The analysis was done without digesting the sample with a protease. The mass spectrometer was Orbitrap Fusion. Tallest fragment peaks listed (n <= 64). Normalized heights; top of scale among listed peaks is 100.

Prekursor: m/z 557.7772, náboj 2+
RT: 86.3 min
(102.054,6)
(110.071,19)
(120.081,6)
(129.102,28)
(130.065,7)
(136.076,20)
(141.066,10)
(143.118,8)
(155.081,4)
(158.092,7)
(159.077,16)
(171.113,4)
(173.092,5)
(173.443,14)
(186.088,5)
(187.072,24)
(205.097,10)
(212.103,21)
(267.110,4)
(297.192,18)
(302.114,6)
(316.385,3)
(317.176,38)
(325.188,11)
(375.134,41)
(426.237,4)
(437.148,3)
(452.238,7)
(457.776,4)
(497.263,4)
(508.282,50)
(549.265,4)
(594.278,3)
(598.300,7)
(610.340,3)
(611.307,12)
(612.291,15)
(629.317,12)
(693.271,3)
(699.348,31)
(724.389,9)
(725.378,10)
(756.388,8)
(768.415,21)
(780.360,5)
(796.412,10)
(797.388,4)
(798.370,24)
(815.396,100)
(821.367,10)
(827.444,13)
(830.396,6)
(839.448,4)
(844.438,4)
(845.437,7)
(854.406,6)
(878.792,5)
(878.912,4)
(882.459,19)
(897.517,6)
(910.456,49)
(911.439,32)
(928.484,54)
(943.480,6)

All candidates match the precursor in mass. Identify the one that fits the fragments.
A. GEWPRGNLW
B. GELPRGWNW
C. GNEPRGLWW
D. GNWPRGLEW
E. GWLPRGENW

B

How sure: confident
Assigned peaks: 102.054 [immonium E] | 159.077 [a2] | 187.072 [b2] | 205.097 [y1] | 302.114 [y2-NH3] | 497.263 [internal-PRGW] | 549.265 [precursor-NH3^2+] | 611.307 [internal-PRGWN] | 768.415 [a7] | 796.412 [b7] | 798.370 [y6-NH3] | 815.396 [y6] | 882.459 [a8] | 910.456 [b8] | 928.484 [y7]